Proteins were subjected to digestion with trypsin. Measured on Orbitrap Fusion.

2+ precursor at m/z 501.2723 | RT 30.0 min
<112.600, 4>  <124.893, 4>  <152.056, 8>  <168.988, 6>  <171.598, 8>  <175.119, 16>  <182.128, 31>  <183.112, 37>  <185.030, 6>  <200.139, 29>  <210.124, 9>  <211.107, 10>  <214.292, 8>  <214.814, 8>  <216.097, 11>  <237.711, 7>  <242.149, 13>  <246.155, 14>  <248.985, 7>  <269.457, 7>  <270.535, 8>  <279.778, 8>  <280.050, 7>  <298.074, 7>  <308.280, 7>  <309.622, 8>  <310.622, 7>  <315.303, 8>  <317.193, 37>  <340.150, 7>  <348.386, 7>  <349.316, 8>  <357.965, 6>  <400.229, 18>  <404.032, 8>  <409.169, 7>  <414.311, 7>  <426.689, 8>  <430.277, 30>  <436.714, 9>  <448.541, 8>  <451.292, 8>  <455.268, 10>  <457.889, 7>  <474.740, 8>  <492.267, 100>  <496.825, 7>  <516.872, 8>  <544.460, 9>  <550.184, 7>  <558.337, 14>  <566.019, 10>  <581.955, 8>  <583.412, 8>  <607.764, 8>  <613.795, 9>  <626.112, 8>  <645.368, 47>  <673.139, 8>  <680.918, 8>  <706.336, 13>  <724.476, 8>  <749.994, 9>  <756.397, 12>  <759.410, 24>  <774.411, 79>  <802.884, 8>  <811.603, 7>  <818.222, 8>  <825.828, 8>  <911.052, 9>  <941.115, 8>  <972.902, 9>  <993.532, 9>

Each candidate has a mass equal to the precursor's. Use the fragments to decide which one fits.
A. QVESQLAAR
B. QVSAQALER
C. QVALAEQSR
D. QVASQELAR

Candidate A. Tally of matched b and y ions: 7 for A, 2 for B, 2 for C and 4 for D.

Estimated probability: 0.99
What each peak is:
175.119: y1+
200.139: a2+
210.124: b2-H2O+
211.107: b2-NH3+
216.097: internal SQ
242.149: internal QL
246.155: y2+
317.193: y3+
340.150: b3-NH3+
430.277: y4+
492.267: p-H2O++
558.337: y5+
645.368: y6+
774.411: y7+